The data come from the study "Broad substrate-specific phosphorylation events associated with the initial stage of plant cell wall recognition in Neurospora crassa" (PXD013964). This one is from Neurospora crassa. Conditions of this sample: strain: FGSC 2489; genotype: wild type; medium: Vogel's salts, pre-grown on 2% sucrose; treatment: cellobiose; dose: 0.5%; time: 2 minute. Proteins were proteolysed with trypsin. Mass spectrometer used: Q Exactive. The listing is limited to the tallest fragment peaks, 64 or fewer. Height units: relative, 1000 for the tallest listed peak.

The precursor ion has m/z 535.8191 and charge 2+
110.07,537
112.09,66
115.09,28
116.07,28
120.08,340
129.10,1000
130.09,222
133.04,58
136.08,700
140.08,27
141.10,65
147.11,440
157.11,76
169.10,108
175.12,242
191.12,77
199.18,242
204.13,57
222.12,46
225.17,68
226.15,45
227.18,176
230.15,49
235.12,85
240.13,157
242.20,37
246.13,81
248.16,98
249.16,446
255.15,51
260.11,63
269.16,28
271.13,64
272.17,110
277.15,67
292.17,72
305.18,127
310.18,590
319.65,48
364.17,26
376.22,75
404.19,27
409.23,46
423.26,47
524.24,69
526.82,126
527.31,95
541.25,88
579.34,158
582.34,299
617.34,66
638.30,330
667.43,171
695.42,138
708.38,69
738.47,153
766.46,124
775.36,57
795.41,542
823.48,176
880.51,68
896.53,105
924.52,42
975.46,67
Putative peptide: RLPSQLAGTK
ID confidence: confident
Chemical formula: C46H83N15O14 | Calculated mass: 1069.6244 Da | Mass error: -0.7 ppm | Explained intensity: 35% | Bond coverage: 5 of 9 | Source protein: Dihydrofolate reductase (NCU16651, U9W889) | Taxon: Neurospora crassa | Precursor neutral mass: 1069.624 Da
Fragment assignments: 112.09 -> imm(R-NH3); 129.10 -> y1-H2O; 130.09 -> y1-NH3; 147.11 -> y1; 230.15 -> y2-H2O; 242.20 -> a2; 248.16 -> y2; 305.18 -> y3; 376.22 -> y4; 526.82 -> prec-H2O(2+); 527.31 -> prec-NH3(2+); 582.34 -> b5; 667.43 -> a6; 695.42 -> b6; 738.47 -> a7; 766.46 -> b7; 823.48 -> b8; 896.53 -> y9-H2O; 924.52 -> b9